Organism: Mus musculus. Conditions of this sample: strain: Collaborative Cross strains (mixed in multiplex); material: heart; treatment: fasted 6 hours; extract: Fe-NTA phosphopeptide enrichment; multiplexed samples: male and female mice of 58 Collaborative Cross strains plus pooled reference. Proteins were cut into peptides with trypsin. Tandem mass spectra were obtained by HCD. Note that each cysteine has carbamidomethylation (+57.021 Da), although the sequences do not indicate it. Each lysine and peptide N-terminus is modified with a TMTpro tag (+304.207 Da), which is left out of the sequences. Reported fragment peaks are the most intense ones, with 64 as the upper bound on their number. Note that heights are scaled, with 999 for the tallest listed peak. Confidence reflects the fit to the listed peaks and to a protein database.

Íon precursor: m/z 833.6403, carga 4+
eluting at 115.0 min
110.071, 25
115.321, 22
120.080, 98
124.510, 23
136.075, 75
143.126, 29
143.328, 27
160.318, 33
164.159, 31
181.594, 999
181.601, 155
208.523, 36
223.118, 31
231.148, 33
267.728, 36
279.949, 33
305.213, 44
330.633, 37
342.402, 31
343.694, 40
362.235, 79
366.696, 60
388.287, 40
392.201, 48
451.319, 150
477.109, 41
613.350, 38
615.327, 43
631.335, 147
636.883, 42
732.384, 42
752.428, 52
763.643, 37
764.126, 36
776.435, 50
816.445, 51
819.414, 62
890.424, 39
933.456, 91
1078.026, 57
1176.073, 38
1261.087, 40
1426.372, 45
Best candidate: GPGDTSNFDDYEEEEIRVS[+79.9663]INEK
ID confidence: high, 85%
Other possibilities: anything else (very low, 15%)
Formula: C127[13C]14H218N31[15N]4O55P
Explained intensity: 28%
From protein: cAMP-dependent protein kinase catalytic subunit alpha (Prkaca, P05132)
Position in protein: 321-343
Taxon: Mus musculus
Observed mass: 3330.532 Da
Residues the ladder does not order: P2-D4, F8-I16, R17-E22
Peaks accounted for:
mz,ion
451.319,y1 +K
615.327,y7^2
362.235,b1 +G
631.335,b4 +PGD
732.384,b5 +T
819.414,b6 +S
933.456,b7 +N
816.445,y11-H3PO4^2
120.080,imm F
136.075,imm Y
305.213,tag ion